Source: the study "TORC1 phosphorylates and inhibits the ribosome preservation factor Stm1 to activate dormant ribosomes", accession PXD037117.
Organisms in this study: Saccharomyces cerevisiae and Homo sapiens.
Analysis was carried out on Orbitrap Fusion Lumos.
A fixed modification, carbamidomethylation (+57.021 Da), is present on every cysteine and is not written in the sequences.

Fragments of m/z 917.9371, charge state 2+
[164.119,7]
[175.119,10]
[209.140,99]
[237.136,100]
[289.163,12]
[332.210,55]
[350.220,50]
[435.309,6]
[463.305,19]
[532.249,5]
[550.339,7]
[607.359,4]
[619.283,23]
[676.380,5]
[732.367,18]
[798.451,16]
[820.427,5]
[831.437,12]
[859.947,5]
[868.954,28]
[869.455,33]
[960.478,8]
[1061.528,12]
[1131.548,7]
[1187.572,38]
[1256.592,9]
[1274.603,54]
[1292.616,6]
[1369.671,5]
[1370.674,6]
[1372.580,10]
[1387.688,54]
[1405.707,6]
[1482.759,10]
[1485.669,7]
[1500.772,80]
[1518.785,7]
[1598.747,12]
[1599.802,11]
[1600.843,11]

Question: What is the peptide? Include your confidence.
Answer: HVILSGS(+79.97)TEVISNEGGR
Match confidence: 95%

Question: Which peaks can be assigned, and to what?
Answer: y1 175.119, a2 209.140, b2 237.136, y3 289.163, b3-H2O 332.210, b3 350.220, a4 435.309, b4 463.305, y5 532.249, b5 550.339, b6 607.359, y6 619.283, b7-H3PO4 676.380, y7 732.367, y8 831.437, prec-H3PO4^2 868.954, prec-H3PO4^2 13C 869.455, y9 960.478, y10 1061.528, y12-H3PO4 1187.572, y13-H3PO4 1274.603, y13 1372.580, y14-H3PO4 1387.688, y14 1485.669, y15-H3PO4 1500.772, y15 1598.747

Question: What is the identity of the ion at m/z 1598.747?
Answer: m/z 1598.747: y15, the last 15 residues (ILSGSTEVISNEGGR), charge 1+.